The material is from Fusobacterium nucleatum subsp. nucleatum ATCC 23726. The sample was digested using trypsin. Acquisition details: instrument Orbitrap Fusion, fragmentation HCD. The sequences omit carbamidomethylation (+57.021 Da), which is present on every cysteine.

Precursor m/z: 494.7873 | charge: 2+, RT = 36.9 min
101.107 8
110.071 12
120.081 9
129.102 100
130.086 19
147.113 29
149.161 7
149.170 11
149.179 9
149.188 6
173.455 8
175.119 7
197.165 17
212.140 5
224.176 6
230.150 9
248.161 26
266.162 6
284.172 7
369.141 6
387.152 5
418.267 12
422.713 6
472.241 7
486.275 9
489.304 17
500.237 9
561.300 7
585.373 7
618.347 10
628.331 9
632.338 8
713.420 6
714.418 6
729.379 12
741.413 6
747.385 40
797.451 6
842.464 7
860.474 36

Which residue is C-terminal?
Lysine, K.

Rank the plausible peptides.
KLEEAGLTK
Estimated probability: 99%
Competing matches: none found

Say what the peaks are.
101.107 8 a1
110.071 12 ?
120.081 9 ?
129.102 100 y1-H2O
130.086 19 y1-NH3
147.113 29 y1
149.161 7 ?
149.170 11 ?
149.179 9 ?
149.188 6 ?
173.455 8 ?
175.119 7 ?
197.165 17 ?
212.140 5 ?
224.176 6 b2-H2O
230.150 9 y2-H2O
248.161 26 y2
266.162 6 ?
284.172 7 ?
369.141 6 ?
387.152 5 internal-EEAG
418.267 12 y4
422.713 6 ?
472.241 7 ?
486.275 9 p-NH3++
489.304 17 y5
500.237 9 ?
561.300 7 ?
585.373 7 ?
618.347 10 y6
628.331 9 b6
632.338 8 ?
713.420 6 a7
714.418 6 ?
729.379 12 y7-H2O
741.413 6 b7
747.385 40 y7
797.451 6 ?
842.464 7 b8
860.474 36 y8

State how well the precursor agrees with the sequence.
The mass error is 0.0 ppm, as the calculated m/z is 494.7873.

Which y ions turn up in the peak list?
y1, y2, y4, y5, y6, y7 and y8.

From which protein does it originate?
PRD domain protein (HMPREF0397_0764, D5RC29), residues 477 to 485.

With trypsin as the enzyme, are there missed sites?
Yes, 1: after K1.